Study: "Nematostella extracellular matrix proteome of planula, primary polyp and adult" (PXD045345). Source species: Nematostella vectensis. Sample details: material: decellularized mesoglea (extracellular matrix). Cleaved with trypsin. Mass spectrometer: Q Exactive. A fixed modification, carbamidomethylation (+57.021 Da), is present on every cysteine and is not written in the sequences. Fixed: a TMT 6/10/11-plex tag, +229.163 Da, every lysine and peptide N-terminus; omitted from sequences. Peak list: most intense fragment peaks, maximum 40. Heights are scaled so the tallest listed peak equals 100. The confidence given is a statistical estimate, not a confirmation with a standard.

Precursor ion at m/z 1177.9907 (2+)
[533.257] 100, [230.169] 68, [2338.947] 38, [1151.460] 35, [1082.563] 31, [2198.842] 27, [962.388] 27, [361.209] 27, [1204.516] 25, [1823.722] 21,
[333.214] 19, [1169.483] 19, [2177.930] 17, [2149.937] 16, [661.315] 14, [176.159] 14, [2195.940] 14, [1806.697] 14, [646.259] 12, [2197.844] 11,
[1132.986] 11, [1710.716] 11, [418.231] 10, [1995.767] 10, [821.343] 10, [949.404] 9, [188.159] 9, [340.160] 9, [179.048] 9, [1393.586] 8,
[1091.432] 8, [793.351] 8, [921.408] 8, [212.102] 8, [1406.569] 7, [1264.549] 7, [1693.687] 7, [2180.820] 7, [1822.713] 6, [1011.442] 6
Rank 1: MGDQCQSDIECRPNQQC [very strong, 99%]
Modifications: only the fixed ones; Bond coverage: 11 of 16; Source protein: WAP domain-containing protein (NEMVEDRAFT_v1g113727, A7SCV5); Protein positions: 183-199; Organism: Nematostella vectensis; Neutral mass: 2353.967 Da; Peptide ends: one end was not made by the enzyme; Residues the ladder does not order: S7-D8, C11-R12, P13-Q16
Fragment ions: 179.048 y1+; 212.102 internal PN; 230.169 cleaved tag; 333.214 a1+; 340.160 internal PNQ; 361.209 b1+; 418.231 b2+; 533.257 b3+; 646.259 y5+; 661.315 b4+; 793.351 a5+; 821.343 b5+; 921.408 a6+; 949.404 b6+; 962.388 y7+; 1091.432 y8+; 1151.460 b8+; 1169.483 p-NH3++; 1204.516 y9+; 1264.549 b9+; 1393.586 b10+; 1406.569 y11+; 1822.713 y14+